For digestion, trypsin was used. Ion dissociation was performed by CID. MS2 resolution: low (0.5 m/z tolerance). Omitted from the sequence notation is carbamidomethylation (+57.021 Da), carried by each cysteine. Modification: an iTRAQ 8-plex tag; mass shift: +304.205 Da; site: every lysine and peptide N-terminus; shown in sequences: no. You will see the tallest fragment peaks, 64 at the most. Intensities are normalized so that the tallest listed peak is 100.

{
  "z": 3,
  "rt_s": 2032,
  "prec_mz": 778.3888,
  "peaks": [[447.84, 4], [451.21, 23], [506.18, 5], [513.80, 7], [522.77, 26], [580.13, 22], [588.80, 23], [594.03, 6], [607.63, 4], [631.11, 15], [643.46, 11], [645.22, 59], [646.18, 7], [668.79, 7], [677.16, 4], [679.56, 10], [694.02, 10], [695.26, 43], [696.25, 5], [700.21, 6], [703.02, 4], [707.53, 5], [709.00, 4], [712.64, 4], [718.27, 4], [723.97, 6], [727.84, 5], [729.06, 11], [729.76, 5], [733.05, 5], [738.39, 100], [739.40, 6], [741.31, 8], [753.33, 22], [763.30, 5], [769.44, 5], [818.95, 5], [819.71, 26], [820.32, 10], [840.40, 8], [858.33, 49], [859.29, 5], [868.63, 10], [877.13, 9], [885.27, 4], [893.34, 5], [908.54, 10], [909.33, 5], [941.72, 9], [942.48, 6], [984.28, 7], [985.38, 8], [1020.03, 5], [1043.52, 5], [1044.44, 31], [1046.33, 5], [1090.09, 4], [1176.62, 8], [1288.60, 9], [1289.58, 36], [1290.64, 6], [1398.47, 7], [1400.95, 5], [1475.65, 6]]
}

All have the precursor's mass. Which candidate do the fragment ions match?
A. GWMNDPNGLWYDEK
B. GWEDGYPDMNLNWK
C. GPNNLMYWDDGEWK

Result: A, GWMNDPNGLWYDEK.

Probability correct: 99%
Peak identities: 451.21 y1, 522.77 y5^2, 588.80 b8^2, 645.22 b9^2, 695.26 y3, 696.25 y3 13C, 738.39 b10^2, 819.71 b11^2, 840.40 y4-18, 858.33 y4, 859.29 y4 13C, 877.13 b12^2, 893.34 y12^2, 941.72 b13^2, 1044.44 y5, 1289.58 b9, 1290.64 b9 13C, 1475.65 b10